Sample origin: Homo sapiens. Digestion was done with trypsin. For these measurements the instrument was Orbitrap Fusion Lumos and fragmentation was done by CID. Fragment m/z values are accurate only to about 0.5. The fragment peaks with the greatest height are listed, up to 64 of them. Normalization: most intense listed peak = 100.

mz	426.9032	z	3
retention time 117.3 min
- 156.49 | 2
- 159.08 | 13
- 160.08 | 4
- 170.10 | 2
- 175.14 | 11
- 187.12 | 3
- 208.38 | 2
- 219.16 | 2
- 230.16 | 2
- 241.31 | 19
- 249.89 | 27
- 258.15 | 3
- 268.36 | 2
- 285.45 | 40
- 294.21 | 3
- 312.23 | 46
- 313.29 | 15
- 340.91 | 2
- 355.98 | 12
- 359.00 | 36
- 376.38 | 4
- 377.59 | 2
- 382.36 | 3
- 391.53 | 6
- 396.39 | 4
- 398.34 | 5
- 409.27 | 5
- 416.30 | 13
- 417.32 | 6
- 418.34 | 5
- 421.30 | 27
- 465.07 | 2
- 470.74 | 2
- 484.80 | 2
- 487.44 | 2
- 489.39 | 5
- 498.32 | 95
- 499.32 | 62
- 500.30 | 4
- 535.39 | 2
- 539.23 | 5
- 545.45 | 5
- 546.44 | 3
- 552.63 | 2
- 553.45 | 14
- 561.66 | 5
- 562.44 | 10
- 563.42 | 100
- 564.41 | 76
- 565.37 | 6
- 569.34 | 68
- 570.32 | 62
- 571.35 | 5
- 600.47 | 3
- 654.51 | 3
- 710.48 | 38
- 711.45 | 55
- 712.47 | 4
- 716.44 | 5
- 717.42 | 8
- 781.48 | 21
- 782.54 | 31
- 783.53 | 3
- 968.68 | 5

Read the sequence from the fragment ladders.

With m/z 426.9032 and charge 3+, the precursor has a neutral mass of 1277.688 Da.

y series, read from the C-terminus, starting from water plus a proton (19.018):
y1 175.14: +156.12 = R
y2 312.23: +137.09 = H
y3 498.32: +186.09 = W
y4 569.34: +71.02 = A
y5 716.44: +147.10 = F
The gap from the last y ion to the whole peptide (MH+) is 562.26, which corresponds to possibly F + W, or M(+15.99) + W, after taking off the terminal +229.16 (order not shown)

For the b series, read from the N-terminus and start from a proton (1.007):
b? 416.30: +415.29 = possibly W, or A + D, or E + G, or S + V, after taking off the terminal +229.16 (order not shown)
b? 563.42: +147.12 = F
b? 710.48: +147.06 = F
b? 781.48: +71.00 = A
Subtract the last b ion from the whole peptide (MH+, less water): 479.20 = an unread stretch

The steps fix <415.29>FFAWHR, where a mass stands for residues that they leave open.

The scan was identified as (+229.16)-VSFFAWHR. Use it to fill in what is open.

The gap of 415.29 is (+229.16)-VS, calculated 415.263.
Whole peptide: calculated 1277.687 Da, measured 1277.688.

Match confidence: confident
Fragment annotation:
* 563.42 = b_3+
* 498.32 = y_3+
* 569.34 = y_4+
* 312.23 = y_2+
* 285.45 = y_4++
* 710.48 = b_4+
* 359.00 = y_5++
* 421.30 = parent-H2O+++
* 249.89 = y_3++
* 781.48 = b_5+
* 416.30 = b_2+
* 159.08 = W immonium
* 355.98 = b_4++
* 175.14 = y_1+
* 716.44 = y_5+
* 545.45 = b_3-H2O+
* 398.34 = b_2-H2O+
* 294.21 = y_2-H2O+
* 535.39 = a_3+